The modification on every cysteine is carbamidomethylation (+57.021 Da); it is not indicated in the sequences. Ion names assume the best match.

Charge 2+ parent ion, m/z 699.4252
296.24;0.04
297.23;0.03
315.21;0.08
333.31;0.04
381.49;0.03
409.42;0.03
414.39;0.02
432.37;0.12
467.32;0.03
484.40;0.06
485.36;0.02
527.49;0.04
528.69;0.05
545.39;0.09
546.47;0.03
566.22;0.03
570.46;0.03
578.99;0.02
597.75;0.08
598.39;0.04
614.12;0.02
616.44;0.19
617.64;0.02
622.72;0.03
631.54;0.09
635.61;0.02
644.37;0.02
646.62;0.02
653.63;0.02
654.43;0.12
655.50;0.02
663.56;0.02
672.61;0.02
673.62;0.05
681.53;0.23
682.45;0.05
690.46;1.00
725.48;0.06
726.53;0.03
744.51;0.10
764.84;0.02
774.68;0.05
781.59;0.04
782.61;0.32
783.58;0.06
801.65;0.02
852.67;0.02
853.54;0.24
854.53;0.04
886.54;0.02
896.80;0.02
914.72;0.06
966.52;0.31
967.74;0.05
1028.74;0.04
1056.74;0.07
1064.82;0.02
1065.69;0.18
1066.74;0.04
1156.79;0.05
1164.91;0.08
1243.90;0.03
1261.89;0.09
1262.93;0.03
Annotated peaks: 690.46 -> p-H2O++, 782.61 -> y_8, 966.52 -> y_10, 853.54 -> y_9, 616.44 -> b_6, 1065.69 -> y_11, 654.43 -> y_6, 432.37 -> b_4, 744.51 -> b_8, 545.39 -> b_5, 1261.89 -> y_13, 631.54 -> y_13++, 315.21 -> b_3-H2O, 484.40 -> y_4, 725.48 -> y_7, 914.72 -> b_10, 673.62 -> b_7, 1156.79 -> b_12, 598.39 -> b_6-H2O, 854.53 -> y_9 M+1, 527.49 -> b_5-H2O, 1028.74 -> b_11, 333.31 -> b_3, 1066.74 -> y_11 M+1, 1262.93 -> y_13 M+1, 467.32 -> y_4-NH3, 546.47 -> b_5 M+1, 801.65 -> b_9, 485.36 -> y_4 M+1, 414.39 -> b_4-H2O, 896.80 -> b_10-H2O
Sequence: K[Label:13C(6)15N(2)]PVVLAGAGINQSK[Label:13C(6)15N(2)]
Probability: 0.99
PTMs: a heavy SILAC label on K1 and a heavy SILAC label on K14; Elemental formula: C49[13C]12H108N14[15N]4O18; Intensity explained: 73%; Bonds covered: 11 of 13; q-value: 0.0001; From protein: Acetolactate synthase (ilvB, A0A0H3K9N7); Protein positions: 236-249; Organism: Staphylococcus aureus; Observed mass: 1396.836 Da

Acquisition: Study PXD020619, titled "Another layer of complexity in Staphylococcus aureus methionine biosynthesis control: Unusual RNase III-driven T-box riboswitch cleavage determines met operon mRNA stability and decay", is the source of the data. Sample origin: Staphylococcus aureus subsp. aureus str. Newman. Proteolysis was carried out with trypsin. Ions fragmented via CID. Low-resolution MS/MS; allow 0.5 m/z on fragment masses.